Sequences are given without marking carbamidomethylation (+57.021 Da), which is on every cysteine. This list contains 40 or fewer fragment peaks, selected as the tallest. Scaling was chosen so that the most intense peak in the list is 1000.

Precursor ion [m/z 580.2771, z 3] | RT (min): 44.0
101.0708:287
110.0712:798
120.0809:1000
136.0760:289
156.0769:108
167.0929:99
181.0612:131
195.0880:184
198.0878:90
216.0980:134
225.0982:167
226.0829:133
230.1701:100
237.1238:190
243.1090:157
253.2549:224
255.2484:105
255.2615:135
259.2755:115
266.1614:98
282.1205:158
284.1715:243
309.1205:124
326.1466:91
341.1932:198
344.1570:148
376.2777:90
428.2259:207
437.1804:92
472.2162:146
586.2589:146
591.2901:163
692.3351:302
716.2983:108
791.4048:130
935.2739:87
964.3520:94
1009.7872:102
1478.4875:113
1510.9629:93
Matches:
  QNTQNFSQVTYSGHK | very high
PTMs: none | Chemical formula: C74H111N23O26 | Calculated monoisotopic mass: 1737.8071 Da | Precursor mass error: +1.4 ppm | Share of listed intensity explained: 74% | Bond coverage: 10 of 14 | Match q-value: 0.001 | From protein: Nebulin (MGAL_10B004626, A0A8B6GWS1) | Protein's organism: Mytilus galloprovincialis | Neutral mass: 1737.809 Da
Annotated peaks: a1 101.07; immonium H 110.07; immonium F 120.08; immonium Y 136.08; GH-CO internal 167.09; GH internal 195.09; NT-H2O internal 198.09; NT internal 216.10; b2-H2O 225.10; b2-NH3 226.08; b2 243.11; y2-H2O 266.16; SGH internal 282.12; y2 284.17; b3-H2O 326.15; y3 341.19; b3 344.16; y4 428.23; b4 472.22; b5 586.26; y5 591.29; y6 692.34; b6-NH3 716.30; y7 791.40

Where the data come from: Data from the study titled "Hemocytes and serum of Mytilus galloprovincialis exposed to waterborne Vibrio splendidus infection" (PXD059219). The material is from Mytilus galloprovincialis. Peptides were generated by digestion with trypsin. Instrument of acquisition: LTQ Orbitrap Elite.